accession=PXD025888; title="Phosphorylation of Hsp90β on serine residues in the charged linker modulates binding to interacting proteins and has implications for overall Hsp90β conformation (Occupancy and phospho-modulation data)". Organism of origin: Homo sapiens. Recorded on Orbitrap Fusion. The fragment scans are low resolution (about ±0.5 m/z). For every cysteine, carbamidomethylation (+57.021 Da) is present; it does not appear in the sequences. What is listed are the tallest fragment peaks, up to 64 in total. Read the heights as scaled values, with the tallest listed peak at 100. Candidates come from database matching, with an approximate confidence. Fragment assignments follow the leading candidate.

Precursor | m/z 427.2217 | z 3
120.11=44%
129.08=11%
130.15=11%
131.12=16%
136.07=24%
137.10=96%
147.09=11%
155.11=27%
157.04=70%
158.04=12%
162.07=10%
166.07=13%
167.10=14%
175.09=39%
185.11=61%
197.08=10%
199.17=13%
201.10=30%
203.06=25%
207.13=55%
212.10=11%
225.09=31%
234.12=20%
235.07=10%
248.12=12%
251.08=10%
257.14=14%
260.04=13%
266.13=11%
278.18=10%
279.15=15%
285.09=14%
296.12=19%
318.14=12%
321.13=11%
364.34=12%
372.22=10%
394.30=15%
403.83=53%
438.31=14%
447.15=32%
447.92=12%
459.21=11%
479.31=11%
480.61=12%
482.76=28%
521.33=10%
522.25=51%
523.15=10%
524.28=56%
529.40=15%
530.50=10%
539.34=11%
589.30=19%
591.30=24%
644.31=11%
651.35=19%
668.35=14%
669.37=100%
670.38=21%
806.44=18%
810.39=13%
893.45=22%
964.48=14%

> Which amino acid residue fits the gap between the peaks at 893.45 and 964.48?
That is a gap of 71.03, so it matches alanine (A) (residue mass 71.04).

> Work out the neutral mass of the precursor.
Computed: 1278.643 Da. Method: (m/z − 1.00728) × 3.

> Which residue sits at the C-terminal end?
The residue is arginine (R).

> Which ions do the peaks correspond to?
m/z 185.11: y(1)
m/z 321.13: y(2)
m/z 522.25: y(4)
m/z 669.37: y(5)
m/z 806.44: y(6)
m/z 403.83: y(6)^2+
m/z 893.45: y(7)
m/z 447.15: y(7)^2+
m/z 964.48: y(8)
m/z 482.76: y(8)^2+
m/z 203.06: b(2)
m/z 167.10: y(1)-18
m/z 175.09: a(2)
m/z 539.34: y(9)^2+ or b(10)-18^2+
m/z 120.11: F immonium
m/z 523.15: y(4) isotope
m/z 670.38: y(5) isotope

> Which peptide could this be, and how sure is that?
SDIASHFSNK(+8.01)R(+10.01) (0.99)

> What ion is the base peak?
The signal at m/z 669.37 is annotated y(5): the last 5 residues (FSNKR), charge 1+.

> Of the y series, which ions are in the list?
y1, y2, y4, y5, y6, y7 and y8.

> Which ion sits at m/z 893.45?
Ion: y(7). m/z: 893.45. Corresponds to the last 7 residues (SHFSNKR), charge 1+.

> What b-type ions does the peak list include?
b2.